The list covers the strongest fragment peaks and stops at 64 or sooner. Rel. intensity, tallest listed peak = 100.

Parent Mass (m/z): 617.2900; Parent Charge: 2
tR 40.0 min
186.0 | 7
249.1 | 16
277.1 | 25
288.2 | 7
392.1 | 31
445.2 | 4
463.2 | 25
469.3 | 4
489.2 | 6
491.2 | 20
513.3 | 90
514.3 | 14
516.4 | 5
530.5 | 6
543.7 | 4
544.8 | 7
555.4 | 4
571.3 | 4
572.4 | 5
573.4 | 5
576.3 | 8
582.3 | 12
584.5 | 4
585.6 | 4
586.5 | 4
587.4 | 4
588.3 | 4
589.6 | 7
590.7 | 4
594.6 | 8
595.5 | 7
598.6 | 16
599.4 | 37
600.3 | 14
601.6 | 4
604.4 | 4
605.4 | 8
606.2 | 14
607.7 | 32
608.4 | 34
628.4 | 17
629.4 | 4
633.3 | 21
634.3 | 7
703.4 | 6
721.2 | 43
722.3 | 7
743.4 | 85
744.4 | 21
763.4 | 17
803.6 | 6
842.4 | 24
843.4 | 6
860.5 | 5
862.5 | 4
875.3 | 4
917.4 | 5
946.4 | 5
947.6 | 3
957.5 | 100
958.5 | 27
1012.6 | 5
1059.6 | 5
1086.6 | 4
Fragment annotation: 249.1: a2, 277.1: b2, 288.2: y2, 392.1: b3, 463.2: a4, 491.2: b4, 513.3: y5, 514.3: y5 isotope, 606.2: b5, 608.4: prec-18^2+, 628.4: y6, 629.4: y6 isotope, 703.4: b6-18, 721.2: b6, 722.3: b6 isotope, 743.4: y7, 744.4: y7 isotope, 842.4: y8, 843.4: y8 isotope, 875.3: b8, 946.4: b9, 947.6: b9 isotope, 957.5: y9, 958.5: y9 isotope, 1059.6: b10, 1086.6: y10
Possible identities:
1) FEDVDDPGALR (very strong)
Modifications: none | Calculated mass: 1232.5673 Da | Precursor error: -1.5 ppm | Protein: PH domain-containing protein (JK351_00780, A0A8T5CHD3) | Location: 153-163 | Taxon: Haloferax volcanii | Measured neutral mass: 1232.565 Da | Order not fixed by the main ion series: P7-G8

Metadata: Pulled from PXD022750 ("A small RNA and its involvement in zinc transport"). The sample analysed here came from Haloferax volcanii. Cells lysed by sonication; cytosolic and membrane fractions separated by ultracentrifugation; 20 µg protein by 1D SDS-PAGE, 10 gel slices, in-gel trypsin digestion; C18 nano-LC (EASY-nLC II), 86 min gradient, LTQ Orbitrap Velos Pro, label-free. Experimental condition: strain: H66; genotype: wild type; material: cells; extract: cytosolic fraction; medium: Hv-Ca medium with uracil; time: exponential phase (OD650 0.6-0.74). Digest: trypsin. Spectra were acquired by CID fragmentation; the instrument was LTQ Orbitrap Velos. Fragment m/z values are accurate only to about 0.5.